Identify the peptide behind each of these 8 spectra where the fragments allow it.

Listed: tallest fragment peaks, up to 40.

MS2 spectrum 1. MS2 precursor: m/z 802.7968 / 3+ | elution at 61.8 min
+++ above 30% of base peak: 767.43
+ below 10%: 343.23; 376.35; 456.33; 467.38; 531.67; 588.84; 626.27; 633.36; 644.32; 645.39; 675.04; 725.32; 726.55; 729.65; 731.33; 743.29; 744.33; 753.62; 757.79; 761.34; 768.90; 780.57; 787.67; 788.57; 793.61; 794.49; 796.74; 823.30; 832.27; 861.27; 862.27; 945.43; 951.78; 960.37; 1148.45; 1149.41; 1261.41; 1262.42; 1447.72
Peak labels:
m/z 761.34: y4+
m/z 832.27: y5+
m/z 626.27: b4+
m/z 725.32: b5+
m/z 675.04: b11++
m/z 731.33: b12++
m/z 787.67: b13++
m/z 823.30: b14++
m/z 951.78: b16++
m/z 743.29: y4-H2O+
Assignment: [+229.1629]-AVILVHAENGDLIAQEQK[+229.1629]
Certainty: very high, 99%
Alternatives: none close
PTMs: a TMT 6/10/11-plex tag on the N-terminus and a TMT 6/10/11-plex tag on K18 | Bond coverage: 7 of 17 | Order not shown by the fragments: A1-L4, H6-D11, Q15-E16, Q17-K18

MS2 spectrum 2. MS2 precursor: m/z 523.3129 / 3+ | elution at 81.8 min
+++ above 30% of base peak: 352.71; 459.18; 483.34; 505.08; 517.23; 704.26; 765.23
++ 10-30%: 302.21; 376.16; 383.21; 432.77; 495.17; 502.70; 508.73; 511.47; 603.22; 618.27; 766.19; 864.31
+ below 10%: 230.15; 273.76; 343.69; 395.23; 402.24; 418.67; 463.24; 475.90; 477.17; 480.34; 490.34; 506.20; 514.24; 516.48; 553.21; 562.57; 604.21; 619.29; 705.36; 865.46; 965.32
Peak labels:
m/z 376.16: y1+
m/z 463.24: y2+
m/z 273.76: y3++
m/z 603.22: y4+
m/z 302.21: y4++
m/z 704.26: y5+
m/z 352.71: y5++
m/z 402.24: y6++
m/z 475.90: y7++
m/z 490.34: b2+
m/z 618.27: b3+
m/z 765.23: b4+
m/z 383.21: b4++
m/z 864.31: b5+
m/z 432.77: b5++
m/z 965.32: b6+
m/z 483.34: b6++
m/z 511.47: b7++
m/z 553.21: b8++
m/z 343.69: y5-H2O++
m/z 502.70: b7-H2O++
m/z 517.23: prec-H2O+++
m/z 604.21: y4+ isotope
m/z 619.29: b3+ isotope
m/z 705.36: y5+ isotope
m/z 766.19: b4+ isotope
m/z 865.46: b5+ isotope
Assignment: [+229.1629]-FLQFVTGT[-18.0106]SK[+229.1629]
Certainty: high, 85%
Alternatives: [+229.1629]-FLQFVTGTS[-18.0106]K[+229.1629] [very low, 5%]
The doubt is over which residue is modified.
PTMs: a TMT 6/10/11-plex tag on the N-terminus, dehydration on T8 and a TMT 6/10/11-plex tag on K10 | Bond coverage: 8 of 9 | Order not shown by the fragments: F1-L2

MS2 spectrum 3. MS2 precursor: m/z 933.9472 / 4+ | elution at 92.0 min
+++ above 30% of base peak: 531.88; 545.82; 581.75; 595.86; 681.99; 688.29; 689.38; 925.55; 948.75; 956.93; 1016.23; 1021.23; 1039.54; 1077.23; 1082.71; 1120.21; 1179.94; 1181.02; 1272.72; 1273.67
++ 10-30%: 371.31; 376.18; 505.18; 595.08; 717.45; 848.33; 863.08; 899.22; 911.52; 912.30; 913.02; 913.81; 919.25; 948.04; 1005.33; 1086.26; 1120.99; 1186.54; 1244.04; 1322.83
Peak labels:
m/z 376.18: y1+
m/z 505.18: y2+
m/z 681.99: y10++
m/z 956.93: y15++
m/z 1021.23: y16++
m/z 1179.94: y19++
m/z 1244.04: y20++
m/z 1272.72: y21++
m/z 371.31: b4++
m/z 545.82: b6++
m/z 688.29: b9++
m/z 911.52: b13++
m/z 1039.54: b25+++
m/z 1120.21: b27+++
Assignment: [+229.1629]-AFVH[+57.0215]WYVGEGMEEGEFSEAREDMAALEK[+229.1629]
Certainty: moderate, 65%
Alternatives: none close

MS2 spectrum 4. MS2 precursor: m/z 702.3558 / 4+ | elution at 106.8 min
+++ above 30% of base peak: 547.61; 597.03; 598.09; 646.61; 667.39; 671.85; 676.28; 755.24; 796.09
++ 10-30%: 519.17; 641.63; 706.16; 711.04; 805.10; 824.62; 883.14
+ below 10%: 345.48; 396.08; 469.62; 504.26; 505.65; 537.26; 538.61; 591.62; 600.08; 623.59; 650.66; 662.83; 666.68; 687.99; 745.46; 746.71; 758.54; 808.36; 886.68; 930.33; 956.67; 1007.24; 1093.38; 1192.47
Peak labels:
m/z 600.08: y8++
m/z 758.54: y11++
m/z 1093.38: b8+
m/z 1192.47: b9+
m/z 597.03: b9++
m/z 646.61: b10++
m/z 711.04: b11++
m/z 805.10: b13++
m/z 883.14: b15++
m/z 956.67: b16++
m/z 1007.24: b17++
m/z 745.46: b12-H2O++
m/z 796.09: b13-H2O++
m/z 824.62: b14-H2O++
Assignment: [+229.1629]-WGEAGAEYVVESTGVFTTM[+57.0215]EK[+229.1629]
Certainty: low, 40%
Alternatives: none close

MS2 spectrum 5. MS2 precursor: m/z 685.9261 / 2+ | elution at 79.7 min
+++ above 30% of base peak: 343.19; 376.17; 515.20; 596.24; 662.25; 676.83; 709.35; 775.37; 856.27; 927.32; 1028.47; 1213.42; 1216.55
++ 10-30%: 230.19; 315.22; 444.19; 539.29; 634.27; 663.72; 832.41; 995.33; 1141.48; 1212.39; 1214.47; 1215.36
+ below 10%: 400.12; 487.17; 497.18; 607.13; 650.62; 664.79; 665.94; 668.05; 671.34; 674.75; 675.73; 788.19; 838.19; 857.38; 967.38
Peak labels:
m/z 376.17: y1+
m/z 539.29: y2+
m/z 596.24: y3+
m/z 709.35: y4+
m/z 856.27: y5+
m/z 927.32: y6+
m/z 1028.47: y7+
m/z 343.19: b1+
m/z 444.19: b2+
m/z 515.20: b3+
m/z 662.25: b4+
m/z 775.37: b5+
m/z 832.41: b6+
m/z 995.33: b7+
m/z 497.18: b3-H2O+
m/z 315.22: a1+
m/z 487.17: a3+
m/z 634.27: a4+
m/z 967.38: a7+
m/z 676.83: prec-H2O++
m/z 857.38: y5+ isotope
Assignment: [+229.1629]-LTAFLGYK[+229.1629]
Certainty: very high, 99%
Alternatives: none close
PTMs: a TMT 6/10/11-plex tag on the N-terminus and a TMT 6/10/11-plex tag on K8 | Bond coverage: 7 of 7 | Order not shown by the fragments: none

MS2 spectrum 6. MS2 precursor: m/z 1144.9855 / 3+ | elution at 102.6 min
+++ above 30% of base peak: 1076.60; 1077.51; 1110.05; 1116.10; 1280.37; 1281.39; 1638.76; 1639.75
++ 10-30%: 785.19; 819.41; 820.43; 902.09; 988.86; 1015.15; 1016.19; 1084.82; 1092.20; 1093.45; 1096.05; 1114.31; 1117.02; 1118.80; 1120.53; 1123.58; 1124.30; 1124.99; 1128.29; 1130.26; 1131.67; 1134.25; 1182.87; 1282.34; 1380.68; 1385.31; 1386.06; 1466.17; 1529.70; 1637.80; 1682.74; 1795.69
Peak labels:
m/z 1280.37: y9+
m/z 1637.80: y10+
m/z 819.41: y10++
m/z 988.86: y13++
m/z 1131.67: y16++
m/z 1385.31: y22++
m/z 1529.70: y24++
m/z 902.09: b7+
m/z 1015.15: b8+
m/z 1114.31: b9+
m/z 785.19: b14++
m/z 1076.60: b17++
m/z 1124.99: b18++
m/z 1093.45: y15-H2O++
m/z 1116.10: b18-H2O++
m/z 1380.68: b23-H2O++
m/z 1281.39: y9+ isotope
Assignment: [+229.1629]-SGEC[+57.0215]PAALVGGINLLLK[+229.1629]PNTSVQFMK[+229.1629] with an M+1 precursor
Certainty: high, 90%
Alternatives: none close
PTMs: a TMT 6/10/11-plex tag on the N-terminus, carbamidomethylation on C4, a TMT 6/10/11-plex tag on K17 and a TMT 6/10/11-plex tag on K26 | Bond coverage: 11 of 25 | Order not shown by the fragments: S1-G2, E3-C4, P5-A7, G11-N13, N19-K26

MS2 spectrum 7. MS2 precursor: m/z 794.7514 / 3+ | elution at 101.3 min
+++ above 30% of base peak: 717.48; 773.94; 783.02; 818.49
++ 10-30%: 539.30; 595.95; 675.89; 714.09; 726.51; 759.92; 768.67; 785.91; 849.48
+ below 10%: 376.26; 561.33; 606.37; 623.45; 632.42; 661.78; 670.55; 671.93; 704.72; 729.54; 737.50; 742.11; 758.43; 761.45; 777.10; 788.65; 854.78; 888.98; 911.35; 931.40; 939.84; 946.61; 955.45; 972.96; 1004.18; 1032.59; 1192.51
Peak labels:
m/z 376.26: y1+
m/z 606.37: y3+
m/z 818.49: y5+
m/z 931.40: y6+
m/z 1032.59: y7+
m/z 1192.51: y8+
m/z 539.30: b7++
m/z 595.95: b8++
m/z 675.89: b9++
m/z 726.51: b10++
m/z 783.02: b11++
m/z 888.98: b13++
m/z 1004.18: b15++
m/z 737.50: y11-H2O++
m/z 717.48: b10-H2O++
m/z 773.94: b11-H2O++
Assignment: [+229.1629]-LFTFH[+15.9949]ADIC[+57.0215]TLPDTEK[+229.1629]
Certainty: moderate, 65%
Alternatives: none close

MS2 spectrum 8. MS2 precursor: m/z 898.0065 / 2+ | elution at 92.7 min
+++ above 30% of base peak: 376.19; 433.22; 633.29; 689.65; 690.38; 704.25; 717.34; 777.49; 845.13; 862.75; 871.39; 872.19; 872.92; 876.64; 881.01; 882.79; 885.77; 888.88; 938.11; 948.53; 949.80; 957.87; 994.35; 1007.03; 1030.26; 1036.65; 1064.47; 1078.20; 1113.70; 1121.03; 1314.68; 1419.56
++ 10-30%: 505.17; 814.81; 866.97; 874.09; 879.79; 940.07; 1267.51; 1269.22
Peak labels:
m/z 376.19: y1+
m/z 505.17: y2+
m/z 717.34: y4+
m/z 1113.70: y8+
m/z 1419.56: b10+
m/z 888.88: prec-H2O++
Assignment: [+229.1629]-SFW[+31.9898]GPLELVEK[+229.1629]
Certainty: high, 85%
Alternatives: none close
PTMs: a TMT 6/10/11-plex tag on the N-terminus, dioxidation on W3 and a TMT 6/10/11-plex tag on K11 | Bond coverage: 4 of 10 | Order not shown by the fragments: S1-W3, G4-E7, L8-V9

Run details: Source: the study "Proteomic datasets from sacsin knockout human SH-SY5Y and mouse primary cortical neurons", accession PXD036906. Source organism: Mus musculus. Cleaved with trypsin. Fragmentation was carried out by CID. Fragments were measured at unit resolution, so match them within 0.5 m/z.